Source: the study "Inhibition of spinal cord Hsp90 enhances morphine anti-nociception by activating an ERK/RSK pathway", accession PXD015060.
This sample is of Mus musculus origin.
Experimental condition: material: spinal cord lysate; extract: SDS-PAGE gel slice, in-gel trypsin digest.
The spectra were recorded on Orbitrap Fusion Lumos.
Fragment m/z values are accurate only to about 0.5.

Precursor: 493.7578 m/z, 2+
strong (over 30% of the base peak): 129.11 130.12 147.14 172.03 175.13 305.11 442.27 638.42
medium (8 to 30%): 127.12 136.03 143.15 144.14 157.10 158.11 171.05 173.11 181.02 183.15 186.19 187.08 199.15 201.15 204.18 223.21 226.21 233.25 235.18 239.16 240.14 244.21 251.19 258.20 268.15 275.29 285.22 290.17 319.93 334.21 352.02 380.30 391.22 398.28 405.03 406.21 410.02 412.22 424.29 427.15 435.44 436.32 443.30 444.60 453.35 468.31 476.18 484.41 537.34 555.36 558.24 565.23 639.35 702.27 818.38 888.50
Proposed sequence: NGLM(+15.99)LHTGK
How sure: 0.99
Cleavages seen: 7 of 8
Observed mass: 985.501 Da
Ion assignments:
mz,ion
129.11,y1-H2O
144.14,a2
147.14,y1
172.03,b2
186.19,y2-H2O
187.08,y2-NH3
204.18,y2
268.15,b3-NH3
285.22,b3
305.11,y3
424.29,y4-H2O
442.27,y4
537.34,y5-H2O
555.36,y5
702.27,y6